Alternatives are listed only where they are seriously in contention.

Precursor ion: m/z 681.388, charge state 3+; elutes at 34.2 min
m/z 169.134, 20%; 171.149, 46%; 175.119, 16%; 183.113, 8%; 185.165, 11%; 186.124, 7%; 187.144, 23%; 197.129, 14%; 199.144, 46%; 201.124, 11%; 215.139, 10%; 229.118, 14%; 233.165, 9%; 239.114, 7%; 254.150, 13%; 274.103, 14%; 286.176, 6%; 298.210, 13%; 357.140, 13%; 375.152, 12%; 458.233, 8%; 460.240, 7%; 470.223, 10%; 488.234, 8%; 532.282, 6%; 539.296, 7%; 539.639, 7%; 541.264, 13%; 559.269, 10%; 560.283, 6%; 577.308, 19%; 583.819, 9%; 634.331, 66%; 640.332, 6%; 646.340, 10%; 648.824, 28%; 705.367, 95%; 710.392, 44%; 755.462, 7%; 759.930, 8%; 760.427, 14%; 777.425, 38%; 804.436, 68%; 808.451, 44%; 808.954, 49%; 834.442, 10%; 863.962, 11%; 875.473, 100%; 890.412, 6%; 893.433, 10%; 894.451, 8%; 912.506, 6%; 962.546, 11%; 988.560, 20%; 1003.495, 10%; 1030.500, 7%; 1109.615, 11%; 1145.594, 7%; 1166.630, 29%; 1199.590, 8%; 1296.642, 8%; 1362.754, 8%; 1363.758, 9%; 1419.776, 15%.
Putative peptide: VVVEPVGPVGFK(+57.02)PETFRK
Assignment confidence: 0.70
Observed mass: 2041.142 Da
Peak annotations: 171.149 a2 | 199.144 b2 | 254.150 PVG internal | 298.210 b3 | 583.819 y9^2 | 710.392 y12^2 | 759.930 y13^2 | 760.427 y13^2 13C | 777.425 y6 | 808.451 y14^2 | 808.954 y14^2 13C | 863.962 y15-H2O^2 | 962.546 y7 | 1109.615 y8 | 1166.630 y9 | 1419.776 y12

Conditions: Material from Homo sapiens was analysed. The digesting enzyme was trypsin. Spectra were acquired by HCD fragmentation; the instrument was Q Exactive HF.